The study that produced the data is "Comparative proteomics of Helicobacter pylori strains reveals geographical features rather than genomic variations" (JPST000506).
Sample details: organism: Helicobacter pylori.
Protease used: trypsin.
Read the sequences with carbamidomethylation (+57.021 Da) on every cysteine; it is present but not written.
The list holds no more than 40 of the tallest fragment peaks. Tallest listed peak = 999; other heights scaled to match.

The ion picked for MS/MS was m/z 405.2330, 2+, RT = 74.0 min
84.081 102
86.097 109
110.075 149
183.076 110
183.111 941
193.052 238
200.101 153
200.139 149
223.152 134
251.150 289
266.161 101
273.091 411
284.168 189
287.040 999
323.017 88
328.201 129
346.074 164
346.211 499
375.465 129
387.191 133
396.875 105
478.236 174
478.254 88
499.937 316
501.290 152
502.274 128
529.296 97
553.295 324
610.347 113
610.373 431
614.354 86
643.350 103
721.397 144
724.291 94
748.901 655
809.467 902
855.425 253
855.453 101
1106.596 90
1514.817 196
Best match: AQNIVHK, probability 0.25
Observed mass: 808.451 Da
Peak annotations: 809.467: prec, 610.373: y5, 284.168: y2, 200.101: b2, 721.397: y6-NH3, 183.076: b2-NH3, 86.097: imm L/I, 84.081: imm K-NH3, 266.161: y2-H2O